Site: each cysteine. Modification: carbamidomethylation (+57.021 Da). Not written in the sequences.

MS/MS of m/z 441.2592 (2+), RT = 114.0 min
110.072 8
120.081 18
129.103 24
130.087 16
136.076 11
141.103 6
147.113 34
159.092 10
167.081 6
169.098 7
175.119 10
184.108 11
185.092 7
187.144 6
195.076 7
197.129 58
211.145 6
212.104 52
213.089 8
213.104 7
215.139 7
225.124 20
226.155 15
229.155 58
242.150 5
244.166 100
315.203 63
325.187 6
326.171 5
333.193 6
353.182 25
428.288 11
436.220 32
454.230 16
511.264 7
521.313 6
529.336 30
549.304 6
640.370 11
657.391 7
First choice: (-17.03)-QLQTLAPK [99%]
Modified residues: cyclisation to pyroglutamate on the N-terminus | Elemental formula: C40H68N10O12 | Calculated mass: 880.5018 Da | Protein's organism: Homo sapiens | Observed mass: 880.504 Da
Assigned peaks: 129.103 -> y1-H2O, 130.087 -> y1-NH3, 141.103 -> int(AP-CO), 147.113 -> y1, 169.098 -> int(AP), 187.144 -> int(TL-CO), 197.129 -> a2, 215.139 -> int(TL), 225.124 -> b2, 226.155 -> y2-H2O, 242.150 -> int(LQ), 244.166 -> y2, 315.203 -> y3, 325.187 -> a3, 353.182 -> b3, 428.288 -> y4, 436.220 -> b4-H2O, 454.230 -> b4, 529.336 -> y5, 549.304 -> b5-H2O, 640.370 -> y6-NH3, 657.391 -> y6

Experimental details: Sample source (organism): Homo sapiens. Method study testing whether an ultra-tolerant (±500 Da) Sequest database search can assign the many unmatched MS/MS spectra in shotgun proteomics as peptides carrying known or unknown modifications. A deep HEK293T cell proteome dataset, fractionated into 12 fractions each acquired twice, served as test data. Conditions of this sample: strain: HEK293T; material: cells; method: Q Exactive, data-dependent MS/MS. Cleavage enzyme: trypsin. Method used for fragmentation: HCD.